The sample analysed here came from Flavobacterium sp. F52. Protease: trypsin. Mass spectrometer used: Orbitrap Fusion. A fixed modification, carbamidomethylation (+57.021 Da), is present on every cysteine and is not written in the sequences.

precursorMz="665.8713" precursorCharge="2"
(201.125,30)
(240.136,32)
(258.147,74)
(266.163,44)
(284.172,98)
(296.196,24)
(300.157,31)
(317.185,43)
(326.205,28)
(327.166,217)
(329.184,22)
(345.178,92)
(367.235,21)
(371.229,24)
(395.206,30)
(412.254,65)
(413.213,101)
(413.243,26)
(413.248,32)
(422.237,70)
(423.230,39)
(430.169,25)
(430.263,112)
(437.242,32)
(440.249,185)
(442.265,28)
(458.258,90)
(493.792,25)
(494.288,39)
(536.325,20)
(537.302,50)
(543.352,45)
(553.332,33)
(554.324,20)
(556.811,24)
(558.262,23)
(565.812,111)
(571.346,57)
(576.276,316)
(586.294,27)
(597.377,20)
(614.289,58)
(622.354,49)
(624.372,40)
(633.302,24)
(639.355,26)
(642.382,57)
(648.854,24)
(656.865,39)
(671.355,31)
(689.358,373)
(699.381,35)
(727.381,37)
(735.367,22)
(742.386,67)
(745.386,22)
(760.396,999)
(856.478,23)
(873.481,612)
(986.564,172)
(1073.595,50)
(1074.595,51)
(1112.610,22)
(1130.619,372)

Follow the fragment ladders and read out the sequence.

The precursor's neutral mass is 1329.728 Da, given m/z 665.8713 and charge 2+.

y-ion series, C-terminus onward, starting at 19.018 (water plus a proton):
y2 284.172: +265.154 = a gap that fits H + K (order open)
y3 413.213: +129.041 = E
y4 576.276: +163.063 = Y
y5 689.358: +113.082 = L/I
y6 760.396: +71.038 = A
y7 873.481: +113.085 = L/I
y8 986.564: +113.083 = L/I
y9 1073.595: +87.031 = S
y10 1130.619: +57.024 = G
Gap between the last y ion and the whole peptide (MH+): 200.12 = a gap that fits L/I + S, or T + V (order open)

Starting from a proton (1.007), the b series reads from the N-terminus:
b2 201.125: +200.118 = a gap that fits L/I + S, or T + V (order open)
b3 258.147: +57.022 = G
b4 345.178: +87.031 = S
b5 458.258: +113.080 = L/I
b6 571.346: +113.088 = L/I
b7 642.382: +71.036 = A

So far the sequence reads <gap 200.118>GSLLALYE<gap 265.154>, with masses in place of the unread parts. Leu and Ile weigh the same, so both are written L.

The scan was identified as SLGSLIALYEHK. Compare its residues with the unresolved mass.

200.118: SL, 200.116 by calculation
265.154: HK, 265.154 by calculation
Total: 1329.729 Da calculated, 1329.728 Da from the precursor.

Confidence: very strong, 99%
Peak identities: 284.172 y2; 413.213 y3; 576.276 y4; 689.358 y5; 760.396 y6; 873.481 y7; 437.242 y7++; 986.564 y8; 493.792 y8++; 1073.595 y9; 537.302 y9++; 1130.619 y10; 565.812 y10++; 622.354 y11++; 201.125 b2; 258.147 b3; 345.178 b4; 458.258 b5; 571.346 b6; 642.382 b7; 266.163 y2-H2O; 395.206 y3-H2O; 558.262 y4-H2O; 671.355 y5-H2O; 742.386 y6-H2O; 1112.610 y10-H2O; 556.811 y10-H2O++; 240.136 b3-H2O; 327.166 b4-H2O; 440.249 b5-H2O; 553.332 b6-H2O; 624.372 b7-H2O; 430.263 a5; 543.352 a6; 656.865 precursor-H2O++; 371.229 LGSL internal; 430.169 YEH internal; 1074.595 y9 13C